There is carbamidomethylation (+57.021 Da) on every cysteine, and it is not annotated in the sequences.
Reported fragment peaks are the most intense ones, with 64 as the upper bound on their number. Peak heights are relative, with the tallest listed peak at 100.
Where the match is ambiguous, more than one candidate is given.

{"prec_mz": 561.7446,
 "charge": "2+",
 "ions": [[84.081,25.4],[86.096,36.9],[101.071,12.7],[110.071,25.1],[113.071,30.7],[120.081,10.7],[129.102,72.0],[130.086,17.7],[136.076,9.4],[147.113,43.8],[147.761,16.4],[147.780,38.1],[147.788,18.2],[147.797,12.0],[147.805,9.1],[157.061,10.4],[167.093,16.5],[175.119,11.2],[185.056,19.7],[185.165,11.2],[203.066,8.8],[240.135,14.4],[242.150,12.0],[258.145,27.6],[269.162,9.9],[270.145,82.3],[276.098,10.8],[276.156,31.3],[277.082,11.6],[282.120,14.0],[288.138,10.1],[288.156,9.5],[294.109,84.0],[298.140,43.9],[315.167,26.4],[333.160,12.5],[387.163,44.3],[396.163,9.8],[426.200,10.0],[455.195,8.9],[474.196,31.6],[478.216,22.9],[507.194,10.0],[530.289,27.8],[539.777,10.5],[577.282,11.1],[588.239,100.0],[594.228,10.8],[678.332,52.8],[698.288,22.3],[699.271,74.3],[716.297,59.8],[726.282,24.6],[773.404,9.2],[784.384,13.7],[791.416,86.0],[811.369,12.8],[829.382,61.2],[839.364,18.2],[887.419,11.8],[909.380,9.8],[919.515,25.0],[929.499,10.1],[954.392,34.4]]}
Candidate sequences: {"M[Oxidation]LN[Deamidated]PDQMEK": 0.45, "MLN[Deamidated]PDQM[Oxidation]EK": 0.35, "M[Oxidation]LNPDQ[Deamidated]MEK": 0.15}
Localization is not certain.
Observed mass: 1121.475 Da
Assignments for the first candidate:
  147.113 y1
  276.156 y2
  588.239 b5
  716.297 b6
  129.102 y1-H2O
  130.086 y1-NH3
  258.145 y2-H2O
  455.195 b4-H2O
  698.288 b6-H2O
  699.271 b6-NH3
  84.081 Imm-K-NH3
  86.096 Imm-L/I
  101.071 Imm-Q

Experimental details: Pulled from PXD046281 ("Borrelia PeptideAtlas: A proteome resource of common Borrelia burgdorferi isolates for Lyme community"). Species sampled: Borreliella burgdorferi. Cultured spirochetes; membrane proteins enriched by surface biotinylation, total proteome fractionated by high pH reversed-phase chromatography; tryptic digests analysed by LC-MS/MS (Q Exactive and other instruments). Sample conditions: run type: fraction series; strain: B31-5A4; extract: total proteome, high pH reversed-phase fractionation; fraction: fraction 10.